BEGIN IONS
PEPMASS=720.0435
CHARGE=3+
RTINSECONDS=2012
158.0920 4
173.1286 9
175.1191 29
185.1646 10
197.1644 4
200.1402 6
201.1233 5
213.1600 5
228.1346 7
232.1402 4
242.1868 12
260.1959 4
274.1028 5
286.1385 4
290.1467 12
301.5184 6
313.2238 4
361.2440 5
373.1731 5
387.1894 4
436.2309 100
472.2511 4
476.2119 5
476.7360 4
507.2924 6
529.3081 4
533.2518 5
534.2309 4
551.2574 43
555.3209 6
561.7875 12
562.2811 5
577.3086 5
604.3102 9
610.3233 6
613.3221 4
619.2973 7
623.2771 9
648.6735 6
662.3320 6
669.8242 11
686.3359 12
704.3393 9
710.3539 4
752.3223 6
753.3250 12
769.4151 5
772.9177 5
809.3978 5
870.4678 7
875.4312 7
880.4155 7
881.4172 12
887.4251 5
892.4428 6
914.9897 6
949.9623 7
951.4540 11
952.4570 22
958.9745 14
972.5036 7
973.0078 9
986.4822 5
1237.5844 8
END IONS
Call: LKAEVSHTADTITVDGHTIK plus a sodium ion in place of a proton (+21.982 Da), site not determined (uncertain)
Precursor neutral mass: 2157.109 Da
Peak labels: 260.20: y(2), 361.24: y(3), 555.32: y(5), 769.42: y(7), 870.47: y(8), 809.40: y(15)++, 958.97: y(18)++, 242.19: b(2), 313.22: b(3), 949.96: b(18)++, 686.34: b(13)-H2O++

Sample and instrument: The sample comes from Streptomyces peucetius subsp. caesius. The proteins were cleaved with trypsin. Which instrument and fragmentation? Q Exactive HF and HCD.